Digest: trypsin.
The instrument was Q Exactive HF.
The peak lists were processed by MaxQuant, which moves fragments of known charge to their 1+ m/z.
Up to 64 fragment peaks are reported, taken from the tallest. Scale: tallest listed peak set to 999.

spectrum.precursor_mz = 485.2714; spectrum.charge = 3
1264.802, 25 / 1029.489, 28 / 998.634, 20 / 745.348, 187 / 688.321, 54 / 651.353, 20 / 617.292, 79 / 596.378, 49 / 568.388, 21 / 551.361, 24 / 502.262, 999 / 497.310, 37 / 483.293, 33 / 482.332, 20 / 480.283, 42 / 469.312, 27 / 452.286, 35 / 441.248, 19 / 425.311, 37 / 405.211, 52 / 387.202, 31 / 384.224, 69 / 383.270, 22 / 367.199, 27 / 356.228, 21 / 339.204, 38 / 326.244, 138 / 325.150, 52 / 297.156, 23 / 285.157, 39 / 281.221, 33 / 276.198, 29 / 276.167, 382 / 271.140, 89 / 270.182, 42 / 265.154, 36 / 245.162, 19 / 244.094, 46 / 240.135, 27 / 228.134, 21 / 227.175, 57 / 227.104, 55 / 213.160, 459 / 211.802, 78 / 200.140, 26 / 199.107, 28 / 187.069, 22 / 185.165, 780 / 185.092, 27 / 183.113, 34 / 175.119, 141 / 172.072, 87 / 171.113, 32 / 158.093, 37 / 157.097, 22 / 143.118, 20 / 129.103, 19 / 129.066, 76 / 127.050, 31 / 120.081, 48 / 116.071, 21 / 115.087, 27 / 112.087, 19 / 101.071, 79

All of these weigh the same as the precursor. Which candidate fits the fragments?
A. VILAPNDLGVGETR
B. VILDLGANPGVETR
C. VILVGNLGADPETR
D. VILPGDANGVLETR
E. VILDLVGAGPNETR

C
Tally of matched b and y ions: 5 for A, 5 for B, 13 for C, 5 for D and 5 for E.

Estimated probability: 99%
Peak assignments: y1 175.119, y2 276.167, y3 405.211, y4 502.262, y5 617.292, y6 688.321, y7 745.348, y10 1029.489, b2 213.160, b3 326.244, b4 425.311, b5 482.332, b6 596.378, y1-NH3 158.093, y3-H2O 387.202, a2 185.165, GA-CO internal 101.071, GA internal 129.066, VG-CO internal 129.103, LG-CO internal 143.118, VG internal 157.097, LG internal 171.113, GN internal 172.072, AD internal 187.069, PE-CO internal 199.107, NL-CO internal 200.140, PE internal 227.104, IL internal 227.175, NL internal 228.134, GAD internal 244.094, LVG internal 270.182, VGN internal 271.140, GNL internal 285.157, LVGN internal 384.224, immonium R-NH3 112.087